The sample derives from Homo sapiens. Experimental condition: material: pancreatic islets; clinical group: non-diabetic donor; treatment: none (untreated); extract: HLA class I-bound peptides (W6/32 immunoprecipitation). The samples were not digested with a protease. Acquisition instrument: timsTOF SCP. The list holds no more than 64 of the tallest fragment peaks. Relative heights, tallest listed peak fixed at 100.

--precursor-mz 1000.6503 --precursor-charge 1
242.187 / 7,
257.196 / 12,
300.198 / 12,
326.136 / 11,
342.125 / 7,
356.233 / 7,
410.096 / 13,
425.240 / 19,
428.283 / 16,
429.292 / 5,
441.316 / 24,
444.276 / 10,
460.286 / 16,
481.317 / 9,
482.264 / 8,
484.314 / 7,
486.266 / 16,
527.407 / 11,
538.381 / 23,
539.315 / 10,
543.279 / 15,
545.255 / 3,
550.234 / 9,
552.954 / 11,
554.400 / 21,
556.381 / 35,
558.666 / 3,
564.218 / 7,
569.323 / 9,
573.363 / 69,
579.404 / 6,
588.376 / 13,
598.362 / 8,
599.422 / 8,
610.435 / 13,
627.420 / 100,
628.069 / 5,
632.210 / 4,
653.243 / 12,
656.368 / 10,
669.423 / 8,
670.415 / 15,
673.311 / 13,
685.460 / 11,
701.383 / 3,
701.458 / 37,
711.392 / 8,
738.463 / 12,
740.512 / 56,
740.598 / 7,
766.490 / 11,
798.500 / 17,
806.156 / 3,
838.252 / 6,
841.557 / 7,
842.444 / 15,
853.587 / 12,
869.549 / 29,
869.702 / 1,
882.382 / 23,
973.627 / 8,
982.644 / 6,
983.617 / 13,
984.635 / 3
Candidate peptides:
1. SVLKKALEI - 0.99
Mods: none; Error: +10.2 ppm; Share of listed intensity explained: 50%; Cleavages seen: 6 of 8; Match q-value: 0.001; From protein: Cyclin-D1-binding protein 1 (CCNDBP1, O95273); Residues: 313-321; Organism: Homo sapiens; Observed mass: 999.643 Da; Residues the ladder does not order: S1-L3
Peak assignments:
* 242.187 = internal LK
* 257.196 = internal KK
* 300.198 = b3
* 428.283 = b4
* 429.292 = b4 M+1
* 441.316 = internal LKKA
* 538.381 = b5-H2O
* 556.381 = b5
* 573.363 = y5
* 599.422 = a6
* 627.420 = b6
* 701.458 = y6
* 740.512 = b7
* 841.557 = a8
* 869.549 = b8
* 982.644 = p-H2O
* 983.617 = p-NH3
* 984.635 = p-NH3 M+1